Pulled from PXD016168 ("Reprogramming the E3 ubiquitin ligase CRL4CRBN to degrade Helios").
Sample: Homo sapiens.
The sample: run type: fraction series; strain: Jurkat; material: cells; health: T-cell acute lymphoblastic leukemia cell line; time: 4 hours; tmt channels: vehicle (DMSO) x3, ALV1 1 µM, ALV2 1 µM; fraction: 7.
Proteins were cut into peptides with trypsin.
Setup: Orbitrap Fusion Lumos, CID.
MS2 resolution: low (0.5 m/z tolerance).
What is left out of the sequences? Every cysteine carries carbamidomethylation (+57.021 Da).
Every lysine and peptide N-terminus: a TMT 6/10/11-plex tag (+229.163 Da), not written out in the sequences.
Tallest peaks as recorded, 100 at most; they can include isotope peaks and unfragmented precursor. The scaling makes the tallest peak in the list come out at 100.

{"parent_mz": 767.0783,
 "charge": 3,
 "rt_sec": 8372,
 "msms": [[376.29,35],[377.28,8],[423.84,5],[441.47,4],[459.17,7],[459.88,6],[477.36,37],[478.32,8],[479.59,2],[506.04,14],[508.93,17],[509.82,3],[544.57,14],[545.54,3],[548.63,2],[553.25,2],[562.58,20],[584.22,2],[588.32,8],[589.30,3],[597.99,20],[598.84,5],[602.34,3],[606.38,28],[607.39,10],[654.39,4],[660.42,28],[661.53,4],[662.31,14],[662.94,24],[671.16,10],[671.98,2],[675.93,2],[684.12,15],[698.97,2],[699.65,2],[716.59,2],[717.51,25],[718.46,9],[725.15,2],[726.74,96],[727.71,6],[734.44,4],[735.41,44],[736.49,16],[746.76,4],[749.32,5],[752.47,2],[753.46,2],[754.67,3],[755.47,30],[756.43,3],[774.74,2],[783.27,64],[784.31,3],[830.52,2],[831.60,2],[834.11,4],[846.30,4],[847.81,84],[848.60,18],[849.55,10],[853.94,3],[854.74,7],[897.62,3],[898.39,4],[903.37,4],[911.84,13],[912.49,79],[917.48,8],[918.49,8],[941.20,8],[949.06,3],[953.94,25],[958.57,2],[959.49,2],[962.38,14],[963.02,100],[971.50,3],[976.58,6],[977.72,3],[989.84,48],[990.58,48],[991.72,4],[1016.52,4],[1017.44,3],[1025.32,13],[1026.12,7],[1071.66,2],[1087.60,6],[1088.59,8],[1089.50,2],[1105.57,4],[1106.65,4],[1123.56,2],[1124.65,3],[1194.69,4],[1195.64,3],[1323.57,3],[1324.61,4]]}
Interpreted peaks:
376.29 y1
477.36 y2
606.38 y3
735.41 y4
976.58 y6
752.47 b5
506.04 b7 2+
1123.56 b8
562.58 b8 2+
1194.69 b9
597.99 b9 2+
662.31 b10 2+
726.74 b11 2+
783.27 b12 2+
847.81 b13 2+
911.84 b14 2+
962.38 b15 2+
830.52 y5-H2O
1087.60 y7-H2O
1088.59 y7-NH3
734.44 b5-H2O
717.51 b11-H2O 2+ or y4-H2O
953.94 b15-NH3 2+ or b15-H2O 2+
377.28 y1 M+1
478.32 y2 M+1
607.39 y3 M+1
736.49 y4 M+1
977.72 y6 M+1
1089.50 y7-NH3 M+1
1195.64 b9 M+1
Proposed peptides:
* HSQAVEELAEQLEQ[+0.9840]TK (near certain)
Chemical formula: C93[13C]8H165N23[15N]2O35
Theoretical neutral mass: 2298.2109 Da
Precursor error: +0.9 ppm
Explained intensity: 48%
Taxon: Homo sapiens
Measured neutral mass: 2298.213 Da